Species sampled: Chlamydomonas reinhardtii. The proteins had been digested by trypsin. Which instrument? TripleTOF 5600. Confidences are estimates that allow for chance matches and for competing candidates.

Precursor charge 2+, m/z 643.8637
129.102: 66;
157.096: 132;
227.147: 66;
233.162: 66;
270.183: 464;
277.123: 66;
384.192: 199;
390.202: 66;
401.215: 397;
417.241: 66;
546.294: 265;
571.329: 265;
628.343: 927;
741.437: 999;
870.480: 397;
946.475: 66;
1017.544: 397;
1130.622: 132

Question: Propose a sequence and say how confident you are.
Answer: [Carbamyl]-LLFELGGIPER
Estimated confidence: 0.90
Competing matches: none

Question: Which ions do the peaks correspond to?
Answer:
741.44,y7
628.34,y6
270.18,b2
1017.54,y9
401.22,y3
870.48,y8
571.33,y5
546.29,b4
384.19,y3-17
157.10,b1
1130.62,y10
129.10,a1
390.20,int LFE

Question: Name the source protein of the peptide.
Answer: Elongation factor Tu, chloroplastic (CHLRE_12g498600v5, A0A2K3D3E1), residues 66 to 76; the same sequence is also encoded elsewhere (other genes: 2).

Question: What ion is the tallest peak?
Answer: The ion y7 gives the peak at m/z 741.437; it corresponds to the last 7 residues (LGGIPER), charge 1+.

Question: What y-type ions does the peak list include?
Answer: y3, y5, y6, y7, y8, y9 and y10.

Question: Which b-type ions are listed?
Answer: b1, b2 and b4.